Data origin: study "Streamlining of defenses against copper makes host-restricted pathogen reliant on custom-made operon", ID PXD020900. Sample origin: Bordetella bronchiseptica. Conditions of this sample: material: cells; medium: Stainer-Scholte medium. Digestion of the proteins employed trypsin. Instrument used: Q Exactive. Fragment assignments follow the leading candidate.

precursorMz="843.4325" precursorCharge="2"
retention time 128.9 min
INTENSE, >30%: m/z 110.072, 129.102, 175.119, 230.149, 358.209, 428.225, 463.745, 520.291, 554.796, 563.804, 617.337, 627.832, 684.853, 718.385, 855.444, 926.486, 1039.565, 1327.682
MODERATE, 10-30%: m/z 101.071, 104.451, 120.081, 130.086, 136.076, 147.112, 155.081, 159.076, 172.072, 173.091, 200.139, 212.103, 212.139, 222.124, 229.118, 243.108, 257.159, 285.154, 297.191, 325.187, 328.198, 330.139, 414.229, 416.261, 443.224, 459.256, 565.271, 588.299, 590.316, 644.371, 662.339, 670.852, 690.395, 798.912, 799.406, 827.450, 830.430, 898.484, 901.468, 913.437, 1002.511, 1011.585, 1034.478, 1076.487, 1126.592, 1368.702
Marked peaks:
617.337,b5
718.385,b6
855.444,b7
926.486,b8
463.745,b8^2
1039.565,b9
520.291,b9^2
1126.592,b10
563.804,b10^2
627.832,b12^2
1368.702,b13
684.853,b13^2
798.912,b15^2
554.796,b10-18^2
590.316,b11-18^2
690.395,a6
827.450,a7
898.484,a8
159.076,int(SA)
172.072,int(GN)
229.118,int(ID)
243.108,int(AGN)
285.154,int(GNI)
330.139,int(SAGN)
110.072,imm(H)
120.081,imm(F)
Proposed peptide: RAFIETHALSAGNIDA (prob. 0.99)
Modifications: none
Formula: C73H116N22O24
Monoisotopic mass: 1684.8533 Da
Precursor mass error: -1.7 ppm
Bond coverage: 9 of 15
From protein: DNA gyrase subunit B (gyrB, A0ABR4RHH0)
Protein positions: 802-817
Organism: Bordetella bronchiseptica
Order not fixed by the main ion series: R1-E5, A11-G12, I14-D15
Likely also present: TKQPDLTAADLDAAVR [z=2] - y1 175.119, b2 230.149, b3 358.209, y4 416.261, y6 644.371, y8 830.430, y9 901.468, y13 1327.682